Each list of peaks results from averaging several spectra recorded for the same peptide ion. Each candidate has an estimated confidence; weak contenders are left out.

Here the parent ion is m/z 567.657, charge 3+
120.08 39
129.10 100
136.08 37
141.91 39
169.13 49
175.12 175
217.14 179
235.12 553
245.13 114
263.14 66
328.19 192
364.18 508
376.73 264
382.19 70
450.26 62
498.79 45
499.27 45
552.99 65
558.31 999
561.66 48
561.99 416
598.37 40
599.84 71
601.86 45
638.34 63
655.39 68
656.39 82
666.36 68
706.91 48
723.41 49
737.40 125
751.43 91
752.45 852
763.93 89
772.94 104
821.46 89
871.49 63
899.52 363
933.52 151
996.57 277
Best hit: RVNERIPVAYLTNR
Assignment confidence: very strong
Other contenders: none close
Chemical formula: C74H125N25O21
Matched intensity: 27%
Cleavages seen: 10 of 13
Order not fixed by the main ion series: V2-E4, P7-V8
Fragment assignments:
mz,ion
120.08,b2-NH3++
136.08,imm. Y
175.12,y1
328.19,b5++
561.66,prec-H2O+++
561.99,prec-NH3+++
599.84,b10++
601.86,y10++
638.34,b5-NH3
656.39,b11++
666.36,y5
706.91,b12++
737.40,y6
751.43,b6-NH3
763.93,b13++
772.94,y13++
933.52,y8

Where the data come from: The analysed material came from Escherichia coli. The data were collected using HCD fragmentation.